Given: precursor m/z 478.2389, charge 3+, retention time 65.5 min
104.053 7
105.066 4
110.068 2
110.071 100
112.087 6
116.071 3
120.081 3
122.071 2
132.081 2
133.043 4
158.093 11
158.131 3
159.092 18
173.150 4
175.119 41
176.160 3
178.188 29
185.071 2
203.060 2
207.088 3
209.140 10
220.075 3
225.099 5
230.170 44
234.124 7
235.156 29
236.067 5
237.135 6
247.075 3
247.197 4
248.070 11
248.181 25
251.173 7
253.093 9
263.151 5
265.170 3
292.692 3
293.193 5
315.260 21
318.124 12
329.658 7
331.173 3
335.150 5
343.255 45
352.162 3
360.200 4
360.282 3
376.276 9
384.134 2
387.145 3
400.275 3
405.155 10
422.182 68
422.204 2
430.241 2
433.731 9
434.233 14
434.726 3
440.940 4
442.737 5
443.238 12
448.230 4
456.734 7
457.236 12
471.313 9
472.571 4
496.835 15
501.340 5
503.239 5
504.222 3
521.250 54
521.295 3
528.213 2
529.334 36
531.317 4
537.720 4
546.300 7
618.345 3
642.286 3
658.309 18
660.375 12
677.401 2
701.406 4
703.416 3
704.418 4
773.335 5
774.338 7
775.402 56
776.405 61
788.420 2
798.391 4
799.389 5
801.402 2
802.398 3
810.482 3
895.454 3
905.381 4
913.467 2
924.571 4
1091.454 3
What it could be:
1. (tmt)-IWMDHVSC(cam)R: 0.99
Mods: a TMT 6/10/11-plex tag on the N-terminus and carbamidomethylation on C8
Mass error: -0.4 ppm
Matched intensity: 61%
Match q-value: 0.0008
Protein match: Scavenger receptor cysteine-rich type 1 protein M130 (CD163, Q86VB7)
Location: 113-121
Precursor neutral mass: 1431.695 Da
Order taken from the database: none
Annotated peaks: immonium M at 104.053 | immonium H at 110.071 | immonium R-NH3 at 112.087 | immonium C(cam) at 133.043 | y1-NH3 at 158.093 | immonium W at 159.092 | y1 at 175.119 | int HV-CO at 209.140 | int SC(cam)-CO at 220.075 | int DH-CO at 225.099 | cleaved tag at 230.170 | int HV at 237.135 | int MD at 247.075 | int SC(cam) at 248.070 | int DH at 253.093 | a1 at 315.260 | y2-NH3 at 318.124 | y5++ at 329.658 | y2 at 335.150 | b1 at 343.255 | int DHV at 352.162 | int MDH at 384.134 | y3-NH3 at 405.155 | y3 at 422.182 | b5++ at 456.734 | a2 at 501.340 | y4-H2O at 503.239 | y4-NH3 at 504.222 | y4 at 521.250 | b2 at 529.334 | y5 at 658.309 | b3 at 660.375 | y6 at 773.335 | b4 at 775.402

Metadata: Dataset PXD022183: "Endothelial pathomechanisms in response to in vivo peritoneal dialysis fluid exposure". This one is from Homo sapiens. The enzyme used for digestion was trypsin. Mass spectrometer: Q Exactive. Fragmentation method: HCD.